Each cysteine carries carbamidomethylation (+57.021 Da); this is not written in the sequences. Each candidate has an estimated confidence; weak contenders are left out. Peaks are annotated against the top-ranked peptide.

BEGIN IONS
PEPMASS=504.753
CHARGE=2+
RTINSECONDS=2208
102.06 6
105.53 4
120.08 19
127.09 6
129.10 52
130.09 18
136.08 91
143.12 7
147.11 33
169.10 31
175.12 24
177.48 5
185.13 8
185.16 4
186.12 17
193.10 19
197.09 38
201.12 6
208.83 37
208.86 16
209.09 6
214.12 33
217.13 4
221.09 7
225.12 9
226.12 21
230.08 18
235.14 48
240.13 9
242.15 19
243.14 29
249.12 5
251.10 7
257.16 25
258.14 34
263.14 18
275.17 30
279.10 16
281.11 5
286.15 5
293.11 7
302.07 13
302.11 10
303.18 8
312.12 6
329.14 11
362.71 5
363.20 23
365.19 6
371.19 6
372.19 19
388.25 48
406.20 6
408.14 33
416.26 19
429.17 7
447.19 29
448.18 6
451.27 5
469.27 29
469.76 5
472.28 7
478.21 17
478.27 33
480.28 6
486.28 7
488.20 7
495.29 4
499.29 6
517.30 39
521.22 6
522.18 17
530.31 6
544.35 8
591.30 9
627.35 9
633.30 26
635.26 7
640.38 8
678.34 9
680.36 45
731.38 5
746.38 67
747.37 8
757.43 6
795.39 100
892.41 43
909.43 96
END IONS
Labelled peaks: 102.06 (immonium E) | 129.10 (y_1-H2O) | 130.09 (y_1-NH3) | 136.08 (immonium Y) | 147.11 (y_1) | 186.12 (a_2) | 197.09 (b_2-NH3) | 214.12 (b_2) | 230.08 (internal-ND) | 242.15 (internal-LQ) | 251.10 (internal-DY-CO) | 257.16 (y_2-H2O) | 258.14 (y_2-NH3) | 275.17 (y_2) | 279.10 (internal-DY) | 293.11 (internal-YE) | 312.12 (b_3-NH3) | 329.14 (b_3) | 388.25 (y_3) | 499.29 (y_4-H2O) | 517.30 (y_4) | 522.18 (internal-NDYE) | 680.36 (y_5) | 795.39 (y_6) | 892.41 (y_7-NH3) | 909.43 (y_7)
Peptide matches: {"VNDYELQK": 0.99}
Molecular formula: C44H69N11O16
Calculated monoisotopic mass: 1007.4924 Da
Cleavages seen: 7 of 7
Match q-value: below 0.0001
Source protein: Cell division ATP-binding protein FtsE (ftsE, A0A3S6QMU9)
Species: Liquorilactobacillus hordei
Neutral mass: 1007.491 Da

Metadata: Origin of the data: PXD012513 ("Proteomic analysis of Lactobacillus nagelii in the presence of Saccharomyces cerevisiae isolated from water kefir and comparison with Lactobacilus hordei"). The peptides come from proteins digested with trypsin. Spectra were acquired by HCD fragmentation; the instrument was Q Exactive HF.